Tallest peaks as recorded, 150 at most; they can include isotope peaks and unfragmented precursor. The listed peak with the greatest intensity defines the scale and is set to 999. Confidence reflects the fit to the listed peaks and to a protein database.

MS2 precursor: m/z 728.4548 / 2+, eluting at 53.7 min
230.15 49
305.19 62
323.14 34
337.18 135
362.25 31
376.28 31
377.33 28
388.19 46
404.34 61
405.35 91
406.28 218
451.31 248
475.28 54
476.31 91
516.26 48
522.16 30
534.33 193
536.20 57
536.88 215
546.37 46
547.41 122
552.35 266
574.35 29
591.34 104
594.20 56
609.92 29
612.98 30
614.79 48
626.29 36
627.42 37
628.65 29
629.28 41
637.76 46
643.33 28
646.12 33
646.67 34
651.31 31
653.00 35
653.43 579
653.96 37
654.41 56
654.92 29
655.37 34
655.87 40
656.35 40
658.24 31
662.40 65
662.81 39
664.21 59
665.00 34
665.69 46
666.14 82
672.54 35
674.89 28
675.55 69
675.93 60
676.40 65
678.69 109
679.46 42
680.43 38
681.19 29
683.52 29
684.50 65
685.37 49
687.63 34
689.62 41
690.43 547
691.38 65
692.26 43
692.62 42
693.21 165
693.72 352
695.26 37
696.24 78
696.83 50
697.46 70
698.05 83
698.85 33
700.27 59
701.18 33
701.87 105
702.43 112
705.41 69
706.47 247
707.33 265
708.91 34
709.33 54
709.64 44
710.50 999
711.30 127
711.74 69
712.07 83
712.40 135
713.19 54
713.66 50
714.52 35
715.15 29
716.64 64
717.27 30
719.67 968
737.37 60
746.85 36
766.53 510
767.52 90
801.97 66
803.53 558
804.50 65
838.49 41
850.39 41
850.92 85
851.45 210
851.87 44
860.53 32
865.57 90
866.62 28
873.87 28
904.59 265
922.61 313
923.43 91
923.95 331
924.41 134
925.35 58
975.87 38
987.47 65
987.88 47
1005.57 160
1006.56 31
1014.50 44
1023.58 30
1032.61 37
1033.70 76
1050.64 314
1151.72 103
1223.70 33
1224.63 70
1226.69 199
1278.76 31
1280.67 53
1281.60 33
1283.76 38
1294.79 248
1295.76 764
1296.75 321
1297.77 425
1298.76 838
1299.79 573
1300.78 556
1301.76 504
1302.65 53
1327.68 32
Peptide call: [TMTpro]-TQGVITTK[TMTpro]
How sure: near certain
Modified residues: a TMTpro tag on the N-terminus and a TMTpro tag on K8; Calculated mass: 1454.8954 Da; Precursor error: -0.2 ppm; Matched intensity: 31%; Cleavages seen: 7 of 7; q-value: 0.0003; Protein's organism: Streptomyces formicae; Neutral mass: 1454.895 Da; Residues whose order the peaks leave open: none
Peak assignments: 451.31 is y1; 552.35 is y2; 653.43 is y3; 766.53 is y4; 865.57 is y5; 922.61 is y6; 1050.64 is y7; 406.28 is b1; 534.33 is b2; 591.34 is b3; 690.43 is b4; 803.53 is b5; 904.59 is b6; 1005.57 is b7; 1032.61 is y7-H2O; 516.26 is b2-H2O; 574.35 is b3-NH3; 719.67 is p-H2O²⁺; 691.38 is b4 M+1; 767.52 is y4 M+1; 804.50 is b5 M+1; 866.62 is y5 M+1; 923.43 is y6 M+1; 1006.56 is b7 M+1

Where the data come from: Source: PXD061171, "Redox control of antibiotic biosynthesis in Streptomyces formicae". Source organism: Streptomyces formicae. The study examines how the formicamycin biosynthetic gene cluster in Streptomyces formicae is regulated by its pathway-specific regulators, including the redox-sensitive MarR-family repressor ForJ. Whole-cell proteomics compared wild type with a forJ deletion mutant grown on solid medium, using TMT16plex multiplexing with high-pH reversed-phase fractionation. Peptides were generated by digestion with trypsin. The instrument in this experiment was Orbitrap Eclipse; ions were fragmented by CID. The fragment scans are low resolution (about ±0.5 m/z).